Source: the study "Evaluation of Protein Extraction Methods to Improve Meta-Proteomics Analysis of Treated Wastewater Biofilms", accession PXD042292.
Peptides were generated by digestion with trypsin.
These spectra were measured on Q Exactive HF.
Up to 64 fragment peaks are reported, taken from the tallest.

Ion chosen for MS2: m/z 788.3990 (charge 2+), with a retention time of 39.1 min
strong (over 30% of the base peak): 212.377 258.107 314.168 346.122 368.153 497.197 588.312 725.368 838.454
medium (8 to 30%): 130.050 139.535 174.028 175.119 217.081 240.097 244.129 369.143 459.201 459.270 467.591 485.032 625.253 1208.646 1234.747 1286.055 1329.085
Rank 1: [-17.0265]-QQQEQIIHEANVR 0.99
Formula: C66H106N22O23
Theoretical neutral mass: 1574.7801 Da
Protein: ATP synthase subunit b (atpF, Q99SF1)
Location: 99-111
Protein's organism: Staphylococcus aureus
Residues the ladder does not order: Q1-Q2, A10-V12
Peaks accounted for: {"y1": 175.12, "y4": 459.27, "y5": 588.31, "y6": 725.37, "y7": 838.45, "y10": 1208.65, "b2": 240.10, "b3": 368.15, "b4": 497.20, "b5": 625.25, "QE internal": 258.11}